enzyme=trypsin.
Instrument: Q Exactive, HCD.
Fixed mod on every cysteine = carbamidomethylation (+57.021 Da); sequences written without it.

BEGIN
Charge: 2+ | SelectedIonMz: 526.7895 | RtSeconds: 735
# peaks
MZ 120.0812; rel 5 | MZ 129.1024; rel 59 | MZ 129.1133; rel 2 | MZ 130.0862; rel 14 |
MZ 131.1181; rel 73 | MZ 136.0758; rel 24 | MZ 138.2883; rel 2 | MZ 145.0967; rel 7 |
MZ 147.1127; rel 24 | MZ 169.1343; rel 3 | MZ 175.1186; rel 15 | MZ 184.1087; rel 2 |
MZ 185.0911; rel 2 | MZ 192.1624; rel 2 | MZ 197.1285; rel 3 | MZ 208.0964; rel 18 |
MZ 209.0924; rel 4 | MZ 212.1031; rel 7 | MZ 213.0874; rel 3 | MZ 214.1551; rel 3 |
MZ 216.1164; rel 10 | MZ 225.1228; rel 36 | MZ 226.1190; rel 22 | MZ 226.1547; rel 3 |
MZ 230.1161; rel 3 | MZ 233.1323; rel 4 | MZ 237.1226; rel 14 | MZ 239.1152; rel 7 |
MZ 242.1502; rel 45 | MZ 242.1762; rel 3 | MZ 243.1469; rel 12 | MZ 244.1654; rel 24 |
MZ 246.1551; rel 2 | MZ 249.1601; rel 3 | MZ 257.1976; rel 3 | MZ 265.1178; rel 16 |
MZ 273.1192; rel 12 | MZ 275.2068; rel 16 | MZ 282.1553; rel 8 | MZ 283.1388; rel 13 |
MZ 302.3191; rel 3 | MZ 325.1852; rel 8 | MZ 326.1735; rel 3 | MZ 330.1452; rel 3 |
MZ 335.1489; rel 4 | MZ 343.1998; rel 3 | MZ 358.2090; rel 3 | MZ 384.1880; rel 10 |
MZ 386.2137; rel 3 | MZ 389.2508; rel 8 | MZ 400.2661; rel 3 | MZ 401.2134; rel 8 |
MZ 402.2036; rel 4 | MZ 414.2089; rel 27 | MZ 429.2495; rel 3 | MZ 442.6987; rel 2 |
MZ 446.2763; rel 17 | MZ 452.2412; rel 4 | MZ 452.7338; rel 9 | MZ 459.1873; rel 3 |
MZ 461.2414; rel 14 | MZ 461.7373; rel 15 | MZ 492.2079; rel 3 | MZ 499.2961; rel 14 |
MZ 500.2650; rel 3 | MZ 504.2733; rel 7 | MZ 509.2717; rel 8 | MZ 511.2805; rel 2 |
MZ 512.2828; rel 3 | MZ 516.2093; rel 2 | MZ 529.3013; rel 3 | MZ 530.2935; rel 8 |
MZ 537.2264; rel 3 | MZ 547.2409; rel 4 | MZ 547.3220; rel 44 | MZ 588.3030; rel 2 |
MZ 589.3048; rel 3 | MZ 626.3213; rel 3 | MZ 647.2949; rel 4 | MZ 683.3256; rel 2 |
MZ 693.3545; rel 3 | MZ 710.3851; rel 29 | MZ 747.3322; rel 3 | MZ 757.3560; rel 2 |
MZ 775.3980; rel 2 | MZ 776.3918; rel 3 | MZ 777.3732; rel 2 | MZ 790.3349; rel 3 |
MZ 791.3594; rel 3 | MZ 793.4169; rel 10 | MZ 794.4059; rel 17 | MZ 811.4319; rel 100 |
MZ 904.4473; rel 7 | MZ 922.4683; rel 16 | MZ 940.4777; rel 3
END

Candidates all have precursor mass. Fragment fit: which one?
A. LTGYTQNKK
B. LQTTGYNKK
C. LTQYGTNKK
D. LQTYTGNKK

Answer: D, LQTYTGNKK. Per candidate, the matched b and y ions number 3 for A, 7 for B, 6 for C and 9 for D.

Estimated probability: 99%
Peak labels: 129.1024 [y1-H2O]; 130.0862 [y1-NH3]; 136.0758 [imm(Y)]; 147.1127 [y1]; 212.1031 [QT-H2O internal]; 214.1551 [a2]; 225.1228 [b2-NH3]; 230.1161 [QT internal]; 237.1226 [TY-CO internal]; 242.1502 [b2]; 243.1469 [NK internal]; 257.1976 [y2-H2O]; 265.1178 [TY internal]; 273.1192 [TGN internal]; 275.2068 [y2]; 325.1852 [b3-H2O]; 326.1735 [b3-NH3]; 343.1998 [b3]; 389.2508 [y3]; 401.2134 [TGNK internal]; 429.2495 [y4-NH3]; 446.2763 [y4]; 461.2414 [y8-H2O++]; 461.7373 [y8-NH3++]; 530.2935 [y5-NH3]; 547.3220 [y5]; 589.3048 [b5-H2O]; 693.3545 [y6-NH3]; 710.3851 [y6]; 793.4169 [y7-H2O]; 794.4059 [y7-NH3]; 811.4319 [y7]; 922.4683 [y8-NH3]